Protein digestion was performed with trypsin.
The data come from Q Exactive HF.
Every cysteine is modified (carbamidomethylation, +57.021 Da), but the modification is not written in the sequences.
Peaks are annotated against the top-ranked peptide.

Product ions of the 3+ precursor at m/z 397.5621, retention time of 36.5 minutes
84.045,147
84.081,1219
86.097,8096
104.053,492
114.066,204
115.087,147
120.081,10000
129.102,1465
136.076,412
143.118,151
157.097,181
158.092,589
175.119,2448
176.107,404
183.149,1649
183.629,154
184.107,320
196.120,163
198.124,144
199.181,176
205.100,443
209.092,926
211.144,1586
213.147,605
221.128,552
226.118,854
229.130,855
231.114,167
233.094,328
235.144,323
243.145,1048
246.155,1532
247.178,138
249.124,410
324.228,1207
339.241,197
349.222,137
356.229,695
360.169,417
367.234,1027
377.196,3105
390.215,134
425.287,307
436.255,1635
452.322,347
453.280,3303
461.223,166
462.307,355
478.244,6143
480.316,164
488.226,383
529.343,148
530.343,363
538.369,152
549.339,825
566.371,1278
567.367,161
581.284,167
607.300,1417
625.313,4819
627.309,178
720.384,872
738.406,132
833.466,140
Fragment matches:
mz,ion
175.119,y1 +R
246.155,y2 +A
377.196,y3 +M
478.244,y4 +T
625.313,y5 +F
738.406,y6 +I
243.145,b2 +NK
453.280,b4 +PI
566.371,b5 +I
158.092,y1-NH3
229.130,y2-NH3
360.169,y3-NH3
461.223,y4-NH3
231.114,y4-NH3++
607.300,y5-H2O
720.384,y6-H2O
833.466,y7-H2O
226.118,b2-NH3
436.255,b4-NH3
549.339,b5-NH3
425.287,a4
538.369,a5
183.149,PI-CO internal
205.100,TM-CO internal
211.144,PI internal
221.128,FT-CO internal
233.094,TM internal
249.124,FT internal
324.228,PII internal
339.241,KPI internal
452.322,KPII internal
84.081,immonium K-NH3
86.097,immonium L/I
104.053,immonium M
120.081,immonium F
Match: NKPIIFTMAR (prob. 50%) or NKPILFTMAR (prob. 50%)
Neutral mass: 1189.664 Da